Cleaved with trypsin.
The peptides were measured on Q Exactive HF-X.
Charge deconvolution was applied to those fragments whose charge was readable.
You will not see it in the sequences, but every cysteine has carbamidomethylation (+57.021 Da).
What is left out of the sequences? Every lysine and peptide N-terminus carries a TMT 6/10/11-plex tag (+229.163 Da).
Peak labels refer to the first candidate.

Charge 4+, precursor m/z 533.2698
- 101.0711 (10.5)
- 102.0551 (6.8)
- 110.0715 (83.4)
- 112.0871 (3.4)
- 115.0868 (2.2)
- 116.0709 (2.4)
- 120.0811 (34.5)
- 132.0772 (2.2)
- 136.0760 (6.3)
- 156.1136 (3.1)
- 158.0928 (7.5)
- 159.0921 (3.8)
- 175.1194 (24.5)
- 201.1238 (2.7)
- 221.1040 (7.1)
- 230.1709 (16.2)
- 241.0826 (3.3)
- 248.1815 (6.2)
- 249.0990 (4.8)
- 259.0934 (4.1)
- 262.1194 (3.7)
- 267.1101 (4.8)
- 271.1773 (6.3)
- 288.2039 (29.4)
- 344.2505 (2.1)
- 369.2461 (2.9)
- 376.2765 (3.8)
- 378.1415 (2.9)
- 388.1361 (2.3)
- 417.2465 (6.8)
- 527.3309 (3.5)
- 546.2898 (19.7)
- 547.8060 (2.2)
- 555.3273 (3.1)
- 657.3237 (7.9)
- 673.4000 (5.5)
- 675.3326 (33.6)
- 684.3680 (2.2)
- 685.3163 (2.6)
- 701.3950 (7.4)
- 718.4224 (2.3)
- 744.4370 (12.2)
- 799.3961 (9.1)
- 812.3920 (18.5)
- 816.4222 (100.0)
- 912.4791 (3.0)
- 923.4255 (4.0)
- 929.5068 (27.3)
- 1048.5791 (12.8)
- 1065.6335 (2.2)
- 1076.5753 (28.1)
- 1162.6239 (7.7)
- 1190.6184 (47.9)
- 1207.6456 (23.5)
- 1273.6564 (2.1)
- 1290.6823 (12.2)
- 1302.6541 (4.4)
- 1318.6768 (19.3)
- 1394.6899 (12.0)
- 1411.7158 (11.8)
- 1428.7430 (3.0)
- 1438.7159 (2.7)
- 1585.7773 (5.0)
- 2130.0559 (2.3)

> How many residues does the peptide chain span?
14 residues in total.

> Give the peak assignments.
175.1194 [y1 +R], 288.2039 [y2 +L], 417.2465 [y3 +E], 546.2898 [y4 +E], 675.3326 [y5 +E], 812.3920 [y6 +H], 701.3950 [b3 +RWE], 816.4222 [b4 +D], 929.5068 [b5 +I], 1076.5753 [b6 +F], 1190.6184 [b7 +N], 1318.6768 [b8 +Q], 158.0928 [y1-NH3], 271.1773 [y2-NH3], 657.3237 [y5-H2O], 923.4255 [y7-NH3], 555.3273 [b2-NH3], 684.3680 [b3-NH3], 799.3961 [b4-NH3], 912.4791 [b5-NH3], 1438.7159 [b9-NH3], 673.4000 [a3], 1048.5791 [a6], 1162.6239 [a7], 1290.6823 [a8], 2130.0559 [p], 241.0826 [internal-EE-H2O], 249.0990 [internal-HE-H2O], 259.0934 [internal-EE], 262.1194 [internal-FN], 267.1101 [internal-HE], 388.1361 [internal-EEE], 101.0711 [immonium Q], 102.0551 [immonium E], 110.0715 [immonium H], 112.0871 [immonium R-NH3], 120.0811 [immonium F], 159.0921 [immonium W], 230.1709 [whole tag]

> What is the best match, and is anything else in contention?
RWEDIFNQHEEELR (99%)